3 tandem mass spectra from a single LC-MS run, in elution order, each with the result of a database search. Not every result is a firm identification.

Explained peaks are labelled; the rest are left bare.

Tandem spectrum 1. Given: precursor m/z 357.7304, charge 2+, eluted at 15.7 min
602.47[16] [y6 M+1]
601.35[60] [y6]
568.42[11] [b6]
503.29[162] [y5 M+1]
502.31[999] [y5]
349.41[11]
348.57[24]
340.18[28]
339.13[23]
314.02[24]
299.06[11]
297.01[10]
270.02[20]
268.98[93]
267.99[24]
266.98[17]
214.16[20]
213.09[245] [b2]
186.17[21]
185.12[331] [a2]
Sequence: LVGQVAK
Confidence: 75%
Lower-ranked matches: none of these (confidence 25%)

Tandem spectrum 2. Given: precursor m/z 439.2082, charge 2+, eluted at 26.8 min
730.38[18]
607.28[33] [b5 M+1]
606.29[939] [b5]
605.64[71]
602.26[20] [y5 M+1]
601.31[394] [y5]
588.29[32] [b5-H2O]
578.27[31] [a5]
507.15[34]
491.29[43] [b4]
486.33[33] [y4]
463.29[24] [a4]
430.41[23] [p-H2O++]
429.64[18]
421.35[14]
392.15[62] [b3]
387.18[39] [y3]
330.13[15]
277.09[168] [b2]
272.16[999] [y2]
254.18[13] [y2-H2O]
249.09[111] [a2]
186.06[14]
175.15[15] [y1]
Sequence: FEDVDPR
Confidence: 98%
Mods: none
Formula: C38H56N10O14
Matched intensity: 94%
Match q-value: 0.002

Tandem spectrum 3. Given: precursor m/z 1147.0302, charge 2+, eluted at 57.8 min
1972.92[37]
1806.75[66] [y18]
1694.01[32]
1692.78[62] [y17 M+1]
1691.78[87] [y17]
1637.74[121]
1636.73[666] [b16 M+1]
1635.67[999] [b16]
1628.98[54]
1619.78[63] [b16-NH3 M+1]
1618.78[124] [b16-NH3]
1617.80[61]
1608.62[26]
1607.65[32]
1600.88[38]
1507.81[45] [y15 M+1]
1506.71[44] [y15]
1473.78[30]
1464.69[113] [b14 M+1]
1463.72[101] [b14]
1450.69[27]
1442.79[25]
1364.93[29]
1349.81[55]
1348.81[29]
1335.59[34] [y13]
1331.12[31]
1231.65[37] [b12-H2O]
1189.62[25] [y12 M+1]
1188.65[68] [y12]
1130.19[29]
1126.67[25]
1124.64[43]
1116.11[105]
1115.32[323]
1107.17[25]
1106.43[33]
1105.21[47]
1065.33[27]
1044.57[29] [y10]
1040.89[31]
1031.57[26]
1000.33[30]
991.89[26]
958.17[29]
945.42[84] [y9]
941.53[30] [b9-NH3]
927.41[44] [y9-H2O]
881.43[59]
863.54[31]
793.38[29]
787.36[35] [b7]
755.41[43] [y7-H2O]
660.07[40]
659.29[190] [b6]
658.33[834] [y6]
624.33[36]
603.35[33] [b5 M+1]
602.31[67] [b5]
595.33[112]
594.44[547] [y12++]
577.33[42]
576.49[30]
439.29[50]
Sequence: YPIIDGQGNFGSVDGDPPAAM[Oxidation]R
Confidence: 98%
Mods: oxidation on M21
Formula: C99H149N27O34S
Matched intensity: 71%
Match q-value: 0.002

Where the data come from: Sampled organism(s): Granulicella sp. Cells bead-beaten in TE buffer, cytosolic proteins separated by SDS-PAGE, lanes cut into 10 slices, in-gel trypsin digestion; EASY-nLC II 76 min gradient, LTQ Orbitrap Velos, data-dependent top-20 CID, positive mode. The sample: strain: 5B5; genome: CP046444; material: cells (cytosolic protein extract); time: day 4 of growth; medium: PSYL5 medium. Proteolysis: trypsin. Data were collected with CID fragmentation on LTQ Orbitrap Velos. MS2 resolution: low (0.5 m/z tolerance).